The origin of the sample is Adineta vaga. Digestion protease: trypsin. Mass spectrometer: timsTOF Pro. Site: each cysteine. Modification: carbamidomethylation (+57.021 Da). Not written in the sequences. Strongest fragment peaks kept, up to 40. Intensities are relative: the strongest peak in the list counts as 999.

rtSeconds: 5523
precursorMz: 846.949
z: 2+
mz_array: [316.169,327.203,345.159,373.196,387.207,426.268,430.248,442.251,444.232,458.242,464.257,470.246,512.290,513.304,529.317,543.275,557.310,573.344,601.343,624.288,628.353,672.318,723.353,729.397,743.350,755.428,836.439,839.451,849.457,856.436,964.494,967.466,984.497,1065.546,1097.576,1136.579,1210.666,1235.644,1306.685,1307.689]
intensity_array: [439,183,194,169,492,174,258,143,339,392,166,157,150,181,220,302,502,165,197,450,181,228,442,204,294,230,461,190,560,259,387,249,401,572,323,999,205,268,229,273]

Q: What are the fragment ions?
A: b3 316.169 | internal-AIAA 327.203 | b4 387.207 | a5 430.248 | b5 458.242 | y4 464.257 | a6 529.317 | b6 557.310 | y5 624.288 | b7 628.353 | y6 723.353 | b8 729.397 | y7 836.439 | b9-18 839.451 | y8 964.494 | y9 1065.546 | y10 1136.579 | y11 1235.644 | y12 1306.685 | y12+i 1307.689

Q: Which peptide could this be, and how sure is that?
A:
  MAIAAVATQLVCMVSK - firm

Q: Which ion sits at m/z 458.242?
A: The peak at m/z 458.242 belongs to b5, i.e. the first 5 residues (MAIAA), charge 1+.

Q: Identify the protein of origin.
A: Roadblock/LAMTOR2 domain-containing protein (EDS130_LOCUS13955, A0A814FGP9, Adineta ricciae), residues 89 to 104 (other genes whose proteins hold it: 2).

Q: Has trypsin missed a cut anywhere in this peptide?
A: Missed cleavages: none.

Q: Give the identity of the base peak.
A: m/z 1136.579 corresponds to y10, i.e. the last 10 residues (ATQLVCMVSK), charge 1+.